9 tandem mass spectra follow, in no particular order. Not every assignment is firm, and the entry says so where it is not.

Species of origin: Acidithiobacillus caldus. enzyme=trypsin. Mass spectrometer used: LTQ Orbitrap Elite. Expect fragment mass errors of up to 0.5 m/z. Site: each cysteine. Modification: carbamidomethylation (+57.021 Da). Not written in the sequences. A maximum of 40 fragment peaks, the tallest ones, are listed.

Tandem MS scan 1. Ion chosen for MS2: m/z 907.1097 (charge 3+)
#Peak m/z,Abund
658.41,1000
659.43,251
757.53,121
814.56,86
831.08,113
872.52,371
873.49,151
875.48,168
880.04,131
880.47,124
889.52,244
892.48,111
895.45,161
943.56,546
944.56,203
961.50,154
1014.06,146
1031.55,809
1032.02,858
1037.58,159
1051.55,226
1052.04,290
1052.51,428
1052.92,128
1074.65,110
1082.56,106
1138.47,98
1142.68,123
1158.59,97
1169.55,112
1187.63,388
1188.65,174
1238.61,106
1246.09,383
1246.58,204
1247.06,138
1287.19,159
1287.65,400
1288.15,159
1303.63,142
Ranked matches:
1. SMQVGDTLELLSTDAGSAADVPEWVK (very likely, 90%)
Modified residues: none | Elemental formula: C117H187N29O43S | Error: +0.5 ppm | Backbone bonds with an ion: 10 of 25 | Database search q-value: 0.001 | Source protein: UPF0033 domain-containing protein (BAE27_14025, A0A1E7YZP9)
Labelled peaks: y5 658.41; b21²⁺ 1031.55; y8 943.56; b11 1187.63; y7 872.52; y5 iso1 659.43; y20²⁺ 1051.55; b11 iso1 1188.65; b25²⁺ 1287.19; b9 961.50; y7 iso1 873.49; y17²⁺ or b18-H2O²⁺ 880.04; y6 757.53; b11-H2O 1169.55; b10 1074.65; y11 1158.59

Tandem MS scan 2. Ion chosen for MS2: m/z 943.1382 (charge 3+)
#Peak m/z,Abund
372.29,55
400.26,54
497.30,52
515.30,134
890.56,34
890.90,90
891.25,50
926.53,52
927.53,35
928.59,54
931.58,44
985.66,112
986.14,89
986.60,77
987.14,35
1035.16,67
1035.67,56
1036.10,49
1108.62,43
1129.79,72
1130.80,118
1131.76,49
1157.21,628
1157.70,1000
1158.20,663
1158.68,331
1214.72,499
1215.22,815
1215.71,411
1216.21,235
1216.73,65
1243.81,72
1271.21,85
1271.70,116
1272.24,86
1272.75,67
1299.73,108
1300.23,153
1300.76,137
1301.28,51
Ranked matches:
1. TGAGIDPFVAAQYNREYGNNTLLAGSK (very likely, 90%)
Modified residues: none | Elemental formula: C124H191N35O41 | Error: -0.3 ppm | Backbone bonds with an ion: 8 of 26 | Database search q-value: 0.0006 | Source protein: Outer membrane porin (BAE27_02545, A0A1E7YVS3)
Labelled peaks: y21²⁺ 1157.21; y22²⁺ 1214.72; b6 515.30; y18²⁺ 985.66; y24²⁺ 1299.73; y25³⁺ 890.90; y23²⁺ 1271.21; y19²⁺ 1035.16; a5 372.29; b5 400.26; b6-H2O 497.30; y20²⁺ 1108.62

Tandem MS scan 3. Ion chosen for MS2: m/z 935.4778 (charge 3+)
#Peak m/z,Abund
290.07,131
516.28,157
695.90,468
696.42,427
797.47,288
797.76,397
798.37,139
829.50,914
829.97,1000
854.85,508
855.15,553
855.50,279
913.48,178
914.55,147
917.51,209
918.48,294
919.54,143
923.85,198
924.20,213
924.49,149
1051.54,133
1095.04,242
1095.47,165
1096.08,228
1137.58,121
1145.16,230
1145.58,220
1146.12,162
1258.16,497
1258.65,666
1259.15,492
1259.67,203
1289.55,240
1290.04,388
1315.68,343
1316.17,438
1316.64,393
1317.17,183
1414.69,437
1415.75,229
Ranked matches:
1. LEGDRASTLGWIDLLRESYIPEDR (toss-up, 60%)
Labelled peaks: y22³⁺ 855.15; b22²⁺ 1258.16; y11²⁺ 695.90; b13 1414.69; y20³⁺ 797.76; b23²⁺ 1315.68; b20²⁺ 1145.16; b13 iso1 1415.75; y4 516.28; y2 290.07

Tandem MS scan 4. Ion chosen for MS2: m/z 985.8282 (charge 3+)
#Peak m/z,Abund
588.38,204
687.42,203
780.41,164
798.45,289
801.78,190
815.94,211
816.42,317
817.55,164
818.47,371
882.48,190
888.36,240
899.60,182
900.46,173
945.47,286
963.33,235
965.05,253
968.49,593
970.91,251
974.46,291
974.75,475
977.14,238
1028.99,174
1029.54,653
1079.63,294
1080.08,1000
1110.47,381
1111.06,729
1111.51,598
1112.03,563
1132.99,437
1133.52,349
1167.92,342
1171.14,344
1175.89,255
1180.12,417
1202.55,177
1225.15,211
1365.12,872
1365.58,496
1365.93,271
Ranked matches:
1. GELQAVTVTSPEIFNNFYQMVGGLGQR (toss-up, 60%)
Labelled peaks: b10-H2O 968.49; y19²⁺ 1079.63; b8 798.45; y9 945.47; y14²⁺ 815.94; b9-NH3 882.48; b9 899.60; y18²⁺ 1028.99; b8-H2O 780.41

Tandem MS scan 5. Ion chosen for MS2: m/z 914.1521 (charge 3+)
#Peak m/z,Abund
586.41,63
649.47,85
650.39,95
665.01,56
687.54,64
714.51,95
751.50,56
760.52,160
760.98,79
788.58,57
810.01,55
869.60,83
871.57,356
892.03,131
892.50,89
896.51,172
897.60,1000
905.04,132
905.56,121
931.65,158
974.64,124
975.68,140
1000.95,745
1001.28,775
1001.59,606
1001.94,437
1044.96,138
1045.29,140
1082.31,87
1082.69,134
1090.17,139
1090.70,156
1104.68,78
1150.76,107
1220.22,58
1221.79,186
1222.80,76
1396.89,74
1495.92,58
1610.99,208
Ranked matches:
1. YVEAVPHVNLVGPNFTQSTTGIIQR (very likely, 90%)
Modified residues: none | Elemental formula: C123H194N34O37 | Error: +0.0 ppm | Backbone bonds with an ion: 6 of 24 | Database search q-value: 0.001 | Source protein: Porin (BAE27_10555, A0A1E7YSB3)
Labelled peaks: b11 1221.79; y14²⁺ 760.52; y20²⁺ 1090.17; b16²⁺ 869.60; b11 iso1 1222.80; y6 687.54; y5 586.41; y7 788.58; y14-H2O²⁺ 751.50

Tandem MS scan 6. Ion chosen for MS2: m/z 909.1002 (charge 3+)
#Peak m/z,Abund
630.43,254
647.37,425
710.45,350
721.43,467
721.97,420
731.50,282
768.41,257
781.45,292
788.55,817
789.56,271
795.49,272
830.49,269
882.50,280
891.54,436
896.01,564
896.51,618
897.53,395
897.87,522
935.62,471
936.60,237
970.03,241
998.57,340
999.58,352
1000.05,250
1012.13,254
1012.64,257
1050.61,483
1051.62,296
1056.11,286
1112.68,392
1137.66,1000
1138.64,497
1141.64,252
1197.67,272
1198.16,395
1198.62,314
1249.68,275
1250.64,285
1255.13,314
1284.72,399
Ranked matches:
1. IGIFDNHSLDGSNAFSDFGTNALNAK (very likely, 90%)
Modified residues: none | Elemental formula: C119H177N33O41 | Error: +0.3 ppm | Backbone bonds with an ion: 9 of 25 | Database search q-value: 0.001 | Source protein: Porin (BAE27_08655, A0A1E7YM41)
Labelled peaks: y11 1137.66; y8 788.55; b17²⁺ 896.01; y11 iso1 1138.64; y10 1050.61; y9 935.62; b14²⁺ 721.43; y12 1284.72; b10 1112.68; y10 iso1 1051.62; y7 731.50; b23²⁺ 1197.67; y8 iso1 789.56; y6 630.43; y9 iso1 936.60

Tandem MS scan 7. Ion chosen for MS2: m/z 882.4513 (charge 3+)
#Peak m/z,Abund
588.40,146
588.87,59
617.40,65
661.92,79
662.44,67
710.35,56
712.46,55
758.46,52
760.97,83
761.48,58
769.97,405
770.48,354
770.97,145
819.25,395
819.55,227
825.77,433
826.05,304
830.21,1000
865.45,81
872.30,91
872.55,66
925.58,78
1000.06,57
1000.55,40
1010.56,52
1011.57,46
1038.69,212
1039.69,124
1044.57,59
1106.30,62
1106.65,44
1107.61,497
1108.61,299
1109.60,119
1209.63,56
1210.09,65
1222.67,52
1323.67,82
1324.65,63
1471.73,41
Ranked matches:
1. ALRDVAAEVLHFTDPETYPLMTR (very likely, 90%)
Modified residues: none | Elemental formula: C118H185N31O36S | Error: +0.1 ppm | Backbone bonds with an ion: 7 of 22 | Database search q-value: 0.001 | Source protein: Uncharacterized protein (BAE27_03055, A0A1E7YQC2)
Labelled peaks: y9 1107.61; b14²⁺ 769.97; y9 iso1 1108.61; b10 1038.69; b11²⁺ 588.40; b10 iso1 1039.69; b14-H2O²⁺ 760.97; y11 1323.67; b12²⁺ 661.92; b9 925.58; y5 617.40; y11 iso1 1324.65; b13²⁺ 712.46; y10 1222.67

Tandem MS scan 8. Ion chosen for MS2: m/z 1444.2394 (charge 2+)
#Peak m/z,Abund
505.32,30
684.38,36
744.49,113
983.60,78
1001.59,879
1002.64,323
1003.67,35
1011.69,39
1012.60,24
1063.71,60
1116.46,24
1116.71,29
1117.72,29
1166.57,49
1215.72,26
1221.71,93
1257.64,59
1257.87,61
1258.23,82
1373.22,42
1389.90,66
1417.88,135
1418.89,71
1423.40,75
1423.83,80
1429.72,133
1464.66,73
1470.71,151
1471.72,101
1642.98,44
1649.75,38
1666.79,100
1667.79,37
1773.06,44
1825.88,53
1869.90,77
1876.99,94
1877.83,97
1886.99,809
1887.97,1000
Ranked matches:
1. SGTELARAPQPLPVPQEDVSAPAAGSWR (very likely, 90%)
Modified residues: none | Elemental formula: C126H199N37O41 | Error: +0.6 ppm | Backbone bonds with an ion: 8 of 27 | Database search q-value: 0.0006 | Source protein: Carboxysome shell protein (BAE27_10680, A0A1E7YL28)
Labelled peaks: b18 iso1 1887.97; y10 1001.59; b18 1886.99; y10 iso1 1002.64; y14 1470.71; b14 1417.88; y7 744.49; y14 iso1 1471.72; y16 1666.79; y18 iso1 1877.83; y18 1876.99; b12 1221.71; b18-NH3 1869.90; b14 iso1 1418.89; a14 1389.90; b16 1642.98; b10 1011.69; y16-NH3 1649.75; y16 iso1 1667.79; y4 505.32; y11 1116.71; b10 iso1 1012.60

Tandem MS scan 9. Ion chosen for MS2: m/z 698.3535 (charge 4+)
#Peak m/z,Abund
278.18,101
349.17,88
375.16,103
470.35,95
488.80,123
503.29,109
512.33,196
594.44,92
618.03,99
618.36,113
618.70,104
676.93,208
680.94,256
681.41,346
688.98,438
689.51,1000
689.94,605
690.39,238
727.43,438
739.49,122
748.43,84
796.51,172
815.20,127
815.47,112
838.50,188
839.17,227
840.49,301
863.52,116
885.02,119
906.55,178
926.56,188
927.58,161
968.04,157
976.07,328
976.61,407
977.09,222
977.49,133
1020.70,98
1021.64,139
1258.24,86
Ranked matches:
1. EPNAREQVVQNLVNMEVLSQYAMK (very likely, 90%)
Modified residues: none | Elemental formula: C119H196N34O39S2 | Error: +0.3 ppm | Backbone bonds with an ion: 9 of 23 | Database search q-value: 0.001 | Source protein: peptidylprolyl isomerase (BAE30_05410, A0A1E7YXN6)
Labelled peaks: b12²⁺ 689.94; y6 727.43; b17²⁺ 976.07; y7 840.49; b12-H2O²⁺ 680.94; y4 512.33; b16²⁺ 926.56; b8-H2O 906.55; b14²⁺ 796.51; b13²⁺ 739.49; y2 278.18; y8²⁺ 470.35; y3 349.17